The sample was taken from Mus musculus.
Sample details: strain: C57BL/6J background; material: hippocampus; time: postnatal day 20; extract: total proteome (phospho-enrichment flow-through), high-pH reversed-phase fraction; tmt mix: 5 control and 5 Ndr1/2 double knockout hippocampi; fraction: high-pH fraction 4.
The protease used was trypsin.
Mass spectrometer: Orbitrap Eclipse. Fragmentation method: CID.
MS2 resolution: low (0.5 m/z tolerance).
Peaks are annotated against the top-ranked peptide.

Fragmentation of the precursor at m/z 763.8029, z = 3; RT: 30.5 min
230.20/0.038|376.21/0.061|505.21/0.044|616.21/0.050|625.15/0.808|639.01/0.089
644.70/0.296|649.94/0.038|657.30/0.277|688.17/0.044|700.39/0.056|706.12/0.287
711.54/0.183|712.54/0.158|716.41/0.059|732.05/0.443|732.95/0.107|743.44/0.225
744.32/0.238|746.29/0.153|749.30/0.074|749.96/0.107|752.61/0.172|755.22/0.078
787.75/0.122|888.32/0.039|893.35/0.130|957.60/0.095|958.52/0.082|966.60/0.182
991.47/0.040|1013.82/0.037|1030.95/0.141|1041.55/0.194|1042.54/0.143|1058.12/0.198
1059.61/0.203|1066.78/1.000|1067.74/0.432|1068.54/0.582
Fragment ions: 376.21 (y1 +K(+229.16)), 505.21 (y2 +E), 991.47 (y4 +K(+229.16)E), 625.15 (y6^2+ +TR), 787.75 (y9^2+ +PVE), 644.70 (y10^3+ +K(+229.16)), 716.41 (b2 +(+229.16)-EK(+229.16)), 1041.55 (b5 +PVE), 649.94 (b7^2+ +TR), 893.35 (b9^2+ +K(+229.16)E), 1042.54 (b5 iso1)
ID: (+229.16)-EK(+229.16)PVETRK(+229.16)EEK(+229.16), almost certain
Elemental formula: C90[13C]16H181N21[15N]4O29
Calculated mass: 2288.3875 Da
Mass error: -0.3 ppm
Bond coverage: 6 of 10
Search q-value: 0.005
Species: Mus musculus
Precursor neutral mass: 2288.387 Da
Residues the ladder does not order: P3-E5, T6-R7, K8-E9